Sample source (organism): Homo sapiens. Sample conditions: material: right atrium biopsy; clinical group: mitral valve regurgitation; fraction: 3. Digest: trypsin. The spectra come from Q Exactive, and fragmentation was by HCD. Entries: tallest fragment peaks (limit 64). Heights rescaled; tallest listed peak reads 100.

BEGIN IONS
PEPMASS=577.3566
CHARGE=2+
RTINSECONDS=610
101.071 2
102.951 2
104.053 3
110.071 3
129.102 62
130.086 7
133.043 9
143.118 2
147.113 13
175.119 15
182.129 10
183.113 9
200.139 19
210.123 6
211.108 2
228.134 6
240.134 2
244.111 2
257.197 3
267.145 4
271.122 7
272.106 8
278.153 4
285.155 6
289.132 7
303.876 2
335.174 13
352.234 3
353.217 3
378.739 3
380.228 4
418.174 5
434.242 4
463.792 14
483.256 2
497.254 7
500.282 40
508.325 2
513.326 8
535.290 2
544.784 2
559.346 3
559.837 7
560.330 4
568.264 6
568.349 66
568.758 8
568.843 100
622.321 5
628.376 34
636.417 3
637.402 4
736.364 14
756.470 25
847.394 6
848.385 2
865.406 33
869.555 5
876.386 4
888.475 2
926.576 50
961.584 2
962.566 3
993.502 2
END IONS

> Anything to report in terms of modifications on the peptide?
Nope.

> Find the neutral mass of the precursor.
1152.699 Da. Working: subtract the proton mass 1.00728 from the m/z, then multiply by 2.

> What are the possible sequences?
1. QVGLKKPVER - 99%

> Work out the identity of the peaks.
y1 = 175.119; y4 = 500.282; y5 = 628.376; y6 = 756.470; y6^2 = 378.739; y7 = 869.555; y8 = 926.576; y8^2 = 463.792; y9^2 = 513.326; b2 = 228.134; b3 = 285.155; y4-NH3 = 483.256; b2-H2O = 210.123; b2-NH3 = 211.108; b3-H2O = 267.145; b4-H2O = 380.228; b5-H2O = 508.325; b6-H2O = 636.417; b6-NH3 = 637.402; b9-H2O = 961.584; b9-NH3 = 962.566; a1 = 101.071; a2 = 200.139; precursor-H2O^2 = 568.349; precursor-NH3^2 = 568.843; KK internal = 257.197

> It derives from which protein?
Filamin-A-interacting protein 1 (FILIP1, Q7Z7B0), residues 840 to 849.

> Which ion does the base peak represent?
The peak at m/z 568.843 belongs to precursor-NH3^2, i.e. the whole peptide after loss of ammonia.